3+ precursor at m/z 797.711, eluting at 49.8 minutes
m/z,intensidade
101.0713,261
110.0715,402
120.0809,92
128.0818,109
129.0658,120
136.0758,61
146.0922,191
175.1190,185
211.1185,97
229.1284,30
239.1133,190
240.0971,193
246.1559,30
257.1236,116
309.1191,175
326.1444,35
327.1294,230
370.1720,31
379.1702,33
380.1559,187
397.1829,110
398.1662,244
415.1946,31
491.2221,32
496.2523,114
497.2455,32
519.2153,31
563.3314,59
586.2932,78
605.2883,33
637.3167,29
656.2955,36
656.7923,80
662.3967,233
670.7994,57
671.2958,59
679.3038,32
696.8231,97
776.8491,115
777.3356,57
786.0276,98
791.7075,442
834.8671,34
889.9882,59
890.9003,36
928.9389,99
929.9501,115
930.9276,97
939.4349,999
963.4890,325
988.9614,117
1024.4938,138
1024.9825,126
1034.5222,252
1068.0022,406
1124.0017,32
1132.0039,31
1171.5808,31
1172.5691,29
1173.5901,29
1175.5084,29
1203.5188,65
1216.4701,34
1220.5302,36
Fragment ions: 939.4349 y17++, 791.7075 precursor-H2O+++, 1068.0022 y20++, 110.0715 H immonium, 963.4890 y9, 101.0713 a1, 1034.5222 y10, 398.1662 b4-NH3, 662.3967 y6, 327.1294 b3-NH3, 240.0971 b2-NH3, 239.1133 b2-H2O, 175.1190 y1, 1024.4938 y19++, 129.0658 internal AG, 988.9614 y18++, 257.1236 b2, 776.8491 y14++, 496.2523 b5-H2O, 397.1829 b4-H2O, 930.9276 y17-NH3++, 120.0809 F immonium, 586.2932 y11++, 1203.5188 b11-NH3, 671.2958 b12-NH3++ isotope, 563.3314 y5, 670.7994 b12-NH3++, 890.9003 y16++, 1220.5302 b11, 326.1444 b3-H2O, 679.3038 b12++, 1171.5808 y11, 415.1946 b4, 246.1559 y2, 229.1284 a2
Candidates, best first:
1) QQSAVPLDEETHAGEDVAVFAR, carrying a sodium ion in place of a proton (+21.982 Da) at an undetermined site (0.90)
Neutral mass: 2390.111 Da

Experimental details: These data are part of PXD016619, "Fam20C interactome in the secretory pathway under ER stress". Sampled organism(s): Homo sapiens. Experimental condition: strain: HepG2; material: cells; genotype: FLAG-tagged Fam20C overexpression; extract: anti-FLAG immunoprecipitation, in-gel digest. Protease used: trypsin. Acquisition: HCD on Q Exactive.